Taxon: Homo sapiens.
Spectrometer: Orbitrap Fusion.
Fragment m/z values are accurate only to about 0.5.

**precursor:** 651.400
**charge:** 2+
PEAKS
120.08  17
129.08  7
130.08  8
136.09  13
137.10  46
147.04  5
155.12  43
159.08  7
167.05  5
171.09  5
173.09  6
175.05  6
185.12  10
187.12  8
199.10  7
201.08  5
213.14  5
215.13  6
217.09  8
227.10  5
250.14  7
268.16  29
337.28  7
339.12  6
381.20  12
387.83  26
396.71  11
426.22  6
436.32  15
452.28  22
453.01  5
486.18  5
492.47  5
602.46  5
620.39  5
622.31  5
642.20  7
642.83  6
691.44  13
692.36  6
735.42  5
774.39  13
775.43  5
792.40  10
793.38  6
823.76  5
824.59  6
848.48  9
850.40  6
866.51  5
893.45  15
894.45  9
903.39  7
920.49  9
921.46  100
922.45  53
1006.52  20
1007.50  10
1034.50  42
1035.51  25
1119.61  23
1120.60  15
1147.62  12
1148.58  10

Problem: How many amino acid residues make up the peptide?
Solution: Residues: 12.

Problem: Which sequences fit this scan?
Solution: R(+10)IGVPSATEIIK(+8)
Chance of being right: 0.99

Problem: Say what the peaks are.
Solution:
155.12 → y(1)+
268.16 → y(2)+
381.20 → y(3)+
866.51 → y(8)+
337.28 → b(3)+
436.32 → b(4)+
620.39 → b(6)+
691.44 → b(7)+
792.40 → b(8)+
396.71 → b(8)++
921.46 → b(9)+
1034.50 → b(10)+
1147.62 → b(11)+
137.10 → y(1)-H2O+
250.14 → y(2)-H2O+
848.48 → y(8)-H2O+
602.46 → b(6)-H2O+
774.39 → b(8)-H2O+
903.39 → b(9)-H2O+
893.45 → a(9)+
1006.52 → a(10)+
1119.61 → a(11)+
692.36 → b(7)+ isotope
922.45 → b(9)+ isotope
1035.51 → b(10)+ isotope
1148.58 → b(11)+ isotope